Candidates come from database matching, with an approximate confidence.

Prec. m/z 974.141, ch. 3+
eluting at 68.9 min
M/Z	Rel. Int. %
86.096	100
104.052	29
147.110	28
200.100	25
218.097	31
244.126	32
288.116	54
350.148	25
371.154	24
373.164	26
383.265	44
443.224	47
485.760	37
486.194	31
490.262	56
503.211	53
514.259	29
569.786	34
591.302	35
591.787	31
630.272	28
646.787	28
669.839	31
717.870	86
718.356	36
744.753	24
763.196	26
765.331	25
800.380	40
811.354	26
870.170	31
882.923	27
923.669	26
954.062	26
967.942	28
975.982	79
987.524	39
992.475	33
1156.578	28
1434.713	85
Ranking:
- DATTNPSLITAAAQMPQYQDIVDDTLK	90%
Matched intensity: 39%; Bonds covered: 7 of 26; Source protein: Transaldolase (tal, G4T0K0); Protein positions: 32-58; Precursor neutral mass: 2919.401 Da; Order not fixed by the main ion series: D1-T3, T4-N5, P6-L8, I9-A12, A13-M15, P16-V22, D23-L26
Peak labels:
86.096: L/I immonium
104.052: M immonium
147.110: y1
288.116: b3
371.154: b4-H2O
503.211: b5
591.302: y5
717.870: y12++
800.380: b8
882.923: y15++
1156.578: b12
1434.713: y12

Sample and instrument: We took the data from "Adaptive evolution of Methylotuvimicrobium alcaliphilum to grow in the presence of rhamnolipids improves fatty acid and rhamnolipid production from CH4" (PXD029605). Sampled organism(s): Methylotuvimicrobium alcaliphilum 20Z. Sample conditions: material: cells; medium: Pi medium with methane. Proteins were subjected to digestion with trypsin. The mass spectrometer used for acquisition was 6550 iFunnel Q-TOF LC/MS.